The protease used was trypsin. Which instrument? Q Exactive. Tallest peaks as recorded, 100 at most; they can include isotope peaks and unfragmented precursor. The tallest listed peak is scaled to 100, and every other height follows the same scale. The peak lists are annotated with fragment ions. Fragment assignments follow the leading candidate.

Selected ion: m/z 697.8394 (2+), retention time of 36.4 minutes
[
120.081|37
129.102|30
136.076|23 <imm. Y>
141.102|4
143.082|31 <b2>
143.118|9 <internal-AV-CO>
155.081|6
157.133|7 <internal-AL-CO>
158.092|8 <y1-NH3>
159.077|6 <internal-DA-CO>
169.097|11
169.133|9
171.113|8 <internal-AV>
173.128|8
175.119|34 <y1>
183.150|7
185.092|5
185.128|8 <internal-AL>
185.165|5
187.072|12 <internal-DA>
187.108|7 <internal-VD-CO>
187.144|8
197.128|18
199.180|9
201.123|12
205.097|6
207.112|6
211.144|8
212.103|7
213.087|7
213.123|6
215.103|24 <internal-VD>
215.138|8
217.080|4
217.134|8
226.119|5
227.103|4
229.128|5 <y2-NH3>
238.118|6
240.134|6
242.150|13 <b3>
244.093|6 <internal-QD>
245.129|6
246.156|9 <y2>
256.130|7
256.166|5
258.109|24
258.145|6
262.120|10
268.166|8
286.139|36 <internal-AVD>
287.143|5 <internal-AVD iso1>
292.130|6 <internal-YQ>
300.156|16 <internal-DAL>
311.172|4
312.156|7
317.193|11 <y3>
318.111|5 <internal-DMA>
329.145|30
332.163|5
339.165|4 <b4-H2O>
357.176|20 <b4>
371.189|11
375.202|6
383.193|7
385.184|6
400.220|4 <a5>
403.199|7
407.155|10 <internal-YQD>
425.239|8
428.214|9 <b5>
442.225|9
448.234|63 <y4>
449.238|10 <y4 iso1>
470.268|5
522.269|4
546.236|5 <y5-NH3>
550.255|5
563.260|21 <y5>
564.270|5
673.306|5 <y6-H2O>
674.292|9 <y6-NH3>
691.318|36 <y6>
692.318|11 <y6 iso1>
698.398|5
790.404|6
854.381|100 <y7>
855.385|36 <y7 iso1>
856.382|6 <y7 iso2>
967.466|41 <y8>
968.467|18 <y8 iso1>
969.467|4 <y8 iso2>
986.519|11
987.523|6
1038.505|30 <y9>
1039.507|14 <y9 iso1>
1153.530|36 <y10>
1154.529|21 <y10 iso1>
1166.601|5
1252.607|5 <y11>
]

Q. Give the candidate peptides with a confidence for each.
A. AAVDALYQDMAAR (99%)

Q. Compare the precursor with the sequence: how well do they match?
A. Since the calculated m/z is 697.8403, the error works out to -1.3 ppm.

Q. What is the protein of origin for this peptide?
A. 60S ribosomal protein L20 (AA0117_g11984, A0A4Q4N0L4, Alternaria alternata), residues 111 to 123 (shared; other genes: 1).

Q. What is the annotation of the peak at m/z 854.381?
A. The peak at m/z 854.381 is assigned to y7, which represents the last 7 residues (YQDMAAR), charge 1+.

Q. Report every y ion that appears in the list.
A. y1, y2, y3, y4, y5, y6, y7, y8, y9, y10 and y11.